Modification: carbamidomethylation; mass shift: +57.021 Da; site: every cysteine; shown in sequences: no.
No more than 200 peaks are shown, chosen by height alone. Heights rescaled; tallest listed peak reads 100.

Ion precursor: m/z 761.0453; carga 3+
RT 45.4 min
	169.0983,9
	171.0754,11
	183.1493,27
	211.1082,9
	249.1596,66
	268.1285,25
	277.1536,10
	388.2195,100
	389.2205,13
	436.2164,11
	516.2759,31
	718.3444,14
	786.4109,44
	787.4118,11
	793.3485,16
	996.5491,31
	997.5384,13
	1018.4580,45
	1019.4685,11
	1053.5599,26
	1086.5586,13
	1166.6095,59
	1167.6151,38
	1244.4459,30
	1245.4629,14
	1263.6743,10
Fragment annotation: no ion series assigned
Putative peptide: not identified
Precursor neutral mass: 2280.114 Da

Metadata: Sample species: Homo sapiens. Guanidine extraction, ethanol precipitation, deglycosylation with PNGase F in 18O-water, reduction and alkylation, Trypsin/LysC digestion, C18 cleanup; nanoLC (EASY-Spray C18, 50 cm, 120 min) on Q Exactive HF, DDA top-15 HCD, label-free. Experimental condition: material: left anterior descending coronary artery, proximal segment. Proteolytic enzyme: trypsin. Note that the data were acquired on Q Exactive HF with HCD fragmentation.